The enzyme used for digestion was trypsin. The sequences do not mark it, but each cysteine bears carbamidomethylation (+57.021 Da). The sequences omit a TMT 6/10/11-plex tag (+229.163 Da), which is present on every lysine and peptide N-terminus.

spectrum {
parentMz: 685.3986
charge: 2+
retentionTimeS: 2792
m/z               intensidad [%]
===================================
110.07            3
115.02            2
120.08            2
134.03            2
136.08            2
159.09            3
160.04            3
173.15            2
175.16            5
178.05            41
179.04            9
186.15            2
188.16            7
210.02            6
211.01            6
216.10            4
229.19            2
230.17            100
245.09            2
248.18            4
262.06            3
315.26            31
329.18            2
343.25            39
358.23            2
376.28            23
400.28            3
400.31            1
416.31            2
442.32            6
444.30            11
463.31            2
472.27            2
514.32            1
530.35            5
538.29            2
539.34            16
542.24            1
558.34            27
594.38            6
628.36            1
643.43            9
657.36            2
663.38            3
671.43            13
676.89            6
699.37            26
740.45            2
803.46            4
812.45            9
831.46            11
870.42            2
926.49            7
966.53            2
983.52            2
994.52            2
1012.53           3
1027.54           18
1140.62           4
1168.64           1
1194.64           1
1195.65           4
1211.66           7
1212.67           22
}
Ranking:
#1 ITNICYK: 0.99
Molecular formula: C56[13C]8H106N12[15N]2O16S; Theoretical neutral mass: 1368.7841 Da; Precursor mass error: -1.1 ppm
Peak labels: 376.28 [y1], 539.34 [y2], 699.37 [y3], 812.45 [y4], 926.49 [y5], 1027.54 [y6], 343.25 [b1], 444.30 [b2], 558.34 [b3], 671.43 [b4], 831.46 [b5], 994.52 [b6], 315.26 [a1], 416.31 [a2], 530.35 [a3], 643.43 [a4], 803.46 [a5], 966.53 [a6], 676.89 [parent-NH3++], 216.10 [internal-TN], 329.18 [internal-TNI], 136.08 [immonium Y], 230.17 [intact tag]